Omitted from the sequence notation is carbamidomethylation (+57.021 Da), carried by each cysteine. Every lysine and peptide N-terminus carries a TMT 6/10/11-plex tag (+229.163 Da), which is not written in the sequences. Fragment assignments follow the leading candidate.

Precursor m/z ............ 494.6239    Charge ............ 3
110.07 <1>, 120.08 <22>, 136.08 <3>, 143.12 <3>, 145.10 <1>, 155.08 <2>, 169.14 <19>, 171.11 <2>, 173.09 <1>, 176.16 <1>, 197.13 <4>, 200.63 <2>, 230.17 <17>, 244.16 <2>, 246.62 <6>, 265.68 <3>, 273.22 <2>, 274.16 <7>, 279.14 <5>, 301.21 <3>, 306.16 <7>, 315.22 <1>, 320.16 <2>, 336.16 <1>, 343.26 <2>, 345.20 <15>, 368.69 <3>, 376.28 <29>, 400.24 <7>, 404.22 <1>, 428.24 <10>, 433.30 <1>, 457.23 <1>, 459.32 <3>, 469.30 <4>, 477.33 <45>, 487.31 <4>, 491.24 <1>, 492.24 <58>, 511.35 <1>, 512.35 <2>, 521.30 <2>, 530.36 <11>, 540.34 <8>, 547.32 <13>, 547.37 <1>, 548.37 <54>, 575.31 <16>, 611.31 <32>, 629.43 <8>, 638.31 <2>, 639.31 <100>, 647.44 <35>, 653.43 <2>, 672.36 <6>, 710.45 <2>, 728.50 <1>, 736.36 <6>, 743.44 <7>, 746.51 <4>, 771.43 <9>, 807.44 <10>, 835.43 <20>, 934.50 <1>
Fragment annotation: 639.31 is b3 | 492.24 is b2 | 548.37 is y3 | 477.33 is y2 | 647.44 is y4 | 611.31 is a3 | 376.28 is y1 | 120.08 is F immonium | 835.43 is b5 | 169.14 is PV-CO internal | 230.17 is intact tag | 575.31 is b3-CH4SO | 345.20 is b1 | 530.36 is y3-H2O | 807.44 is a5 | 428.24 is b2-CH4SO | 771.43 is b5-CH4SO | 629.43 is y4-H2O | 736.36 is b4 | 672.36 is b4-CH4SO | 197.13 is PV internal | 746.51 is y5 | 143.12 is VA-CO internal | 459.32 is y2-H2O | 265.68 is y3-H2O(2+) | 171.11 is VA internal | 155.08 is AT-H2O internal | 934.50 is b6 | 145.10 is AT-CO internal | 315.22 is y4-H2O(2+) | 173.09 is AT internal | 728.50 is y5-H2O | 491.24 is M[+15.9949]FPV internal
Putative peptide: DM[+15.9949]FPVVATK (0.99)
Mods: oxidation on M2
Molecular formula: C62[13C]8H114N12[15N]2O18S
Calculated mass: 1480.8365 Da
Precursor error: +9.0 ppm
Cleavages seen: 8 of 8
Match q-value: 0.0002
Protein match: Electron transfer flavoprotein alpha/beta-subunit (Dhaf_2775, B8FX80)
Protein's organism: Desulfitobacterium hafniense
Observed mass: 1480.850 Da

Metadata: Sample: Desulfitobacterium hafniense DCB-2. The proteins had been digested by trypsin. Setup: Orbitrap Fusion Lumos, HCD.